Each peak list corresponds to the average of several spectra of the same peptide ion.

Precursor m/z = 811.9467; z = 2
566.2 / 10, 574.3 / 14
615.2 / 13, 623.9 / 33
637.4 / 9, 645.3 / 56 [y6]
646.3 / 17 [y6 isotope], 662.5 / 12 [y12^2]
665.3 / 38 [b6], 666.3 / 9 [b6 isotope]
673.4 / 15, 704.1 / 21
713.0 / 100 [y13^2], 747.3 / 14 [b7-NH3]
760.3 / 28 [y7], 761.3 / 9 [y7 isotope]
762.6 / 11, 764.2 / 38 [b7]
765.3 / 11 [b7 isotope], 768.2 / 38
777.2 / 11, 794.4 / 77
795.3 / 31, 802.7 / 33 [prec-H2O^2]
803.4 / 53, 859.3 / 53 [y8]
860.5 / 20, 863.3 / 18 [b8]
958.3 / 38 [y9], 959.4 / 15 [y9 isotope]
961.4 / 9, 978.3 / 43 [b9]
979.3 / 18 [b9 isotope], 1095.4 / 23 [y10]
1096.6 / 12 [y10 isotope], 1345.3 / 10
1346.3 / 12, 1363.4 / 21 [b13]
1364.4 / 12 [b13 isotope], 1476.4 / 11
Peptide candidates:
#1 VVTNNHVVDNATVIK (0.99)
Mods: none | Bond coverage: 8 of 14 | Organism: Escherichia coli | Stretches of unproven order: N10-V13, I14-K15

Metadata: The sample is from Escherichia coli. Peptide fragmentation: CID. Fragment tolerance: 0.5 m/z.